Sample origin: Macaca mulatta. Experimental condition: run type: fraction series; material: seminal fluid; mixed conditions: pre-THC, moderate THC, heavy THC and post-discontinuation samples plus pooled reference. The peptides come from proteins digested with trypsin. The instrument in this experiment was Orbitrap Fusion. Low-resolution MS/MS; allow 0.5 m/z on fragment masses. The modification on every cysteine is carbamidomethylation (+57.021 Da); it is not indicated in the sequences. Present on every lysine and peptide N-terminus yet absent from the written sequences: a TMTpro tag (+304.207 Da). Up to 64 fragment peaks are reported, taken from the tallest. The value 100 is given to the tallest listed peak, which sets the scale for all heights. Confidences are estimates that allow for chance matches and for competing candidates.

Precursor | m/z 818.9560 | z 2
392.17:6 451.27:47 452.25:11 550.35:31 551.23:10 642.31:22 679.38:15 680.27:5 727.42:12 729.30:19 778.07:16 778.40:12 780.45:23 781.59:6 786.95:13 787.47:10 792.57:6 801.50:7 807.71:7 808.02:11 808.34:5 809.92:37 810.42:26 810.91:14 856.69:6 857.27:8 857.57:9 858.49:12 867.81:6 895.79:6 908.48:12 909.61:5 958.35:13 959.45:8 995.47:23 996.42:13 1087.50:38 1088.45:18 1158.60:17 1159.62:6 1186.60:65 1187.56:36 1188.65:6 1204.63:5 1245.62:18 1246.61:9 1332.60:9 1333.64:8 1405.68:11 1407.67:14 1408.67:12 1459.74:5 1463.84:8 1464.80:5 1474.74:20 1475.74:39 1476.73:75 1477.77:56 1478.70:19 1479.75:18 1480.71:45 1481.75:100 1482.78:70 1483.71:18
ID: SSYSQTEVK [0.99]
PTMs: only the fixed ones
Molecular formula: C59[13C]14H119N13[15N]4O24
Theoretical neutral mass: 1635.8965 Da
Share of listed intensity explained: 41%
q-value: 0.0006
Residues the ladder does not order: none
Ion assignments:
- b1, 392.17
- y1 or a2, 451.27
- y2, 550.35
- y2 13C, 551.23
- b3, 642.31
- y3, 679.38
- y3 13C, 680.27
- b4, 729.30
- y4, 780.45
- y4 13C, 781.59
- p-H2O^2, 809.92
- b5, 857.27
- y5, 908.48
- y5 13C, 909.61
- b6, 958.35
- b6 13C, 959.45
- y6, 995.47
- y6 13C, 996.42
- b7, 1087.50
- b7 13C, 1088.45
- y7, 1158.60
- y7 13C, 1159.62
- b8, 1186.60
- b8 13C, 1187.56
- y8, 1245.62
- y8 13C, 1246.61